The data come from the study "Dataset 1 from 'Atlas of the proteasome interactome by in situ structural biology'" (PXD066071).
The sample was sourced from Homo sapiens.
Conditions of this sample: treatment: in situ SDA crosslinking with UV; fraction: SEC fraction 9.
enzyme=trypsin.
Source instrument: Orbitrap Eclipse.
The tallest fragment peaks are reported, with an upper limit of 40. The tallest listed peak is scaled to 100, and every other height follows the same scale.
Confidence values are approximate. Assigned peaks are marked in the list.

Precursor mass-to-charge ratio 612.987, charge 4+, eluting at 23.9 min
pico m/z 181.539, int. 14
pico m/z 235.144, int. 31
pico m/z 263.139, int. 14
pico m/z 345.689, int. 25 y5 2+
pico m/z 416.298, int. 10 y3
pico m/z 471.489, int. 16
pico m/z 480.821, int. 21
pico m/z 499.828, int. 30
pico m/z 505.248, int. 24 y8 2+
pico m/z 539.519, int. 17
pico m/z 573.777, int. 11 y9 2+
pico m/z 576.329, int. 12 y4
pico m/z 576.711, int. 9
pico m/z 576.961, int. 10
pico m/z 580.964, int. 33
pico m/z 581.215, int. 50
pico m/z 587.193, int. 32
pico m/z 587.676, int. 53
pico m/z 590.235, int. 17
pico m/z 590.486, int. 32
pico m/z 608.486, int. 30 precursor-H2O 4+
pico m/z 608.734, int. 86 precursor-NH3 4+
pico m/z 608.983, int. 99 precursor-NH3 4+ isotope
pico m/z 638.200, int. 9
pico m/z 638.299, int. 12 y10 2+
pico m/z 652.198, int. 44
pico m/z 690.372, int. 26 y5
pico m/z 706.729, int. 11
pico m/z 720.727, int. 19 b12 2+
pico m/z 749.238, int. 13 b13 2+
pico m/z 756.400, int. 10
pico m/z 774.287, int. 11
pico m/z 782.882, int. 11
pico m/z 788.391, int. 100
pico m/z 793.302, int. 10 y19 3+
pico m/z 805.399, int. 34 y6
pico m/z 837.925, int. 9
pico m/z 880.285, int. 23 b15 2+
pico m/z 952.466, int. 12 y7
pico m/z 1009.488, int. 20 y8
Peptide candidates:
#1 AGC(cam)EC(cam)LNESDEHGFDNC(cam)LRK and a calcium ion in place of two protons (+37.947 Da), position not fixed by the fragments (confidence 0.90)
Source protein: Thioredoxin-like protein 1 (TXNL1, O43396)
Location: 133-152
Protein's organism: Homo sapiens